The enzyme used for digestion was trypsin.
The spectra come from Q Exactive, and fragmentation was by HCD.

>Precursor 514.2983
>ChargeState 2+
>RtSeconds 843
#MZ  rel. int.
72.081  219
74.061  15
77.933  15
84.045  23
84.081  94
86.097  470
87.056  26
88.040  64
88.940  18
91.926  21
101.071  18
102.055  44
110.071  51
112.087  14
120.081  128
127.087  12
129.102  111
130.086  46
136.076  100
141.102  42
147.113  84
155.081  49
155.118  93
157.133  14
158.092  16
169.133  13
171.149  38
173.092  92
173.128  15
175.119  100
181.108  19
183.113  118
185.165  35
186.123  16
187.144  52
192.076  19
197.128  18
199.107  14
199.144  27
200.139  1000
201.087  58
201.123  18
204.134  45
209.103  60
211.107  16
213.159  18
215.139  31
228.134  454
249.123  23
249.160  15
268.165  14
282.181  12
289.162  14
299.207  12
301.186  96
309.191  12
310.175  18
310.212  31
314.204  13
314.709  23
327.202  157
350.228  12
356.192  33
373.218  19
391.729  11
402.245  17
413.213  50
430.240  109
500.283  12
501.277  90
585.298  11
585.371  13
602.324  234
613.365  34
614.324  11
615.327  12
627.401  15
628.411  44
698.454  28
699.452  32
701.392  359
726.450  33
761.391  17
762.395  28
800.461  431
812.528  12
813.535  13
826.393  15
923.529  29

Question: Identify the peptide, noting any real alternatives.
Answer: NIVVTAGPTR - 0.99

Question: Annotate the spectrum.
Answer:
72.081 → immonium V
74.061 → immonium T
86.097 → immonium L/I
87.056 → a1+
112.087 → immonium R-NH3
127.087 → GP-CO internal
155.081 → GP internal
158.092 → y1-NH3+
171.149 → VV-CO internal
173.092 → TA internal
173.128 → VT-CO internal
175.119 → y1+
183.113 → VT-H2O internal
185.165 → IV-CO internal
199.107 → PT internal
199.144 → VV internal
200.139 → a2+
201.123 → VT internal
211.107 → b2-NH3+
213.159 → IV internal
228.134 → b2+
299.207 → a3+
309.191 → b3-H2O+
310.175 → b3-NH3+
327.202 → b3+
356.192 → y3-NH3+
373.218 → y3+
391.729 → y8-H2O++
413.213 → y4-NH3+
430.240 → y4+
501.277 → y5+
585.298 → y6-NH3+
602.324 → y6+
701.392 → y7+
800.461 → y8+